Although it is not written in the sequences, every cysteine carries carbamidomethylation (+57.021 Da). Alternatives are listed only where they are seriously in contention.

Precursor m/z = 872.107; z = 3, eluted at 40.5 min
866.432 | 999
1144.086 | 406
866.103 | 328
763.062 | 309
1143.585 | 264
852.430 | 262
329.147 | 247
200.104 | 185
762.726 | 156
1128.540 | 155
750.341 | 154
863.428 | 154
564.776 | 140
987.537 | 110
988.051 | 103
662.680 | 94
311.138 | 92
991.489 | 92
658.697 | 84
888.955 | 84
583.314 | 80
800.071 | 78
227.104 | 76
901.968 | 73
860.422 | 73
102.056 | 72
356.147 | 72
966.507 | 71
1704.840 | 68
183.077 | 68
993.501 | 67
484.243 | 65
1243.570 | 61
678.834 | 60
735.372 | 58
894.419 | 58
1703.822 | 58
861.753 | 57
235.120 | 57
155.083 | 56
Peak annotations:
| m/z | ion |
|---|---|
| 750.341 | y7 |
| 863.428 | y8 +I |
| 991.489 | y9 +Q |
| 1128.540 | y10 +H |
| 564.776 | y10++ |
| 1243.570 | y11 +D |
| 678.834 | y12++ +I |
| 735.372 | y13++ +L |
| 852.430 | y15++ +PH |
| 901.968 | y16++ +V |
| 1143.585 | y20++ |
| 762.726 | y20+++ |
| 200.104 | b2 +QA |
| 329.147 | b3 +E |
| 183.077 | b2-NH3 |
| 311.138 | b3-H2O |
| 894.419 | b8-NH3 |
| 866.103 | precursor-H2O+++ |
| 866.432 | precursor-NH3+++ |
| 227.104 | internal-EP |
| 235.120 | internal-PH |
| 356.147 | internal-EPE |
| 484.243 | internal-PEEK |
| 583.314 | internal-PEEKV |
| 102.056 | imm. E |
| 763.062 | y20+++ isotope |
| 1144.086 | y20++ isotope |
Best candidate: QAEPEEKVPHLIDHQISSGENTR, 99%
Formula: C110H176N34O40 | Calculated mass: 2613.2783 Da | Bonds covered: 11 of 22 | Measured neutral mass: 2613.299 Da | Order taken from the database: Q1-A2, P4-K7, P9-H10, S17-R23

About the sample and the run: In terms of species, the sample is from Homo sapiens. The sample: extract: whole proteome; method: triplex SILAC (light/medium/heavy), basic reversed-phase fractionation, Q Exactive; silac mix: light DMSO, medium lenalidomide 1 uM, heavy lenalidomide 10 uM; fraction: 16. The sample was digested using trypsin. Fragmentation method: HCD.